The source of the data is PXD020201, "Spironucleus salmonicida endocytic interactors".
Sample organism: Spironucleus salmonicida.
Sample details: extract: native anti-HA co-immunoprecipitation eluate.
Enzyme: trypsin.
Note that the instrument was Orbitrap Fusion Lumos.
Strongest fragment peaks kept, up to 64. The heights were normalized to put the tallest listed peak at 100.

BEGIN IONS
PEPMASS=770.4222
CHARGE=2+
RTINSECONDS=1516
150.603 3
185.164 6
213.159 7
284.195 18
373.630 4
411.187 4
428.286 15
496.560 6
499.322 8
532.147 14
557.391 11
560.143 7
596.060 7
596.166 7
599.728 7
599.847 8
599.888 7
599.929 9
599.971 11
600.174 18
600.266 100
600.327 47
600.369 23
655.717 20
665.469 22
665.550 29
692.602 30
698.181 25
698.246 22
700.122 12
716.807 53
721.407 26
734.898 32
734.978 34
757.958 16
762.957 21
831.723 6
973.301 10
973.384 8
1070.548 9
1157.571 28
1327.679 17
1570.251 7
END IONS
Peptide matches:
#1 IVAVSGDGLNDAPALK (90%)
Formula: C67H114N18O23
Mass error: -0.4 ppm
Explained intensity: 14%
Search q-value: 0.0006
Observed mass: 1538.830 Da
Residues whose order the peaks leave open: I1-V2, G6-D11, P13-K16
Marked peaks: 428.29 y4, 499.32 y5, 1070.55 y11, 1157.57 y12, 1327.68 y14, 213.16 b2, 284.20 b3, 185.16 a2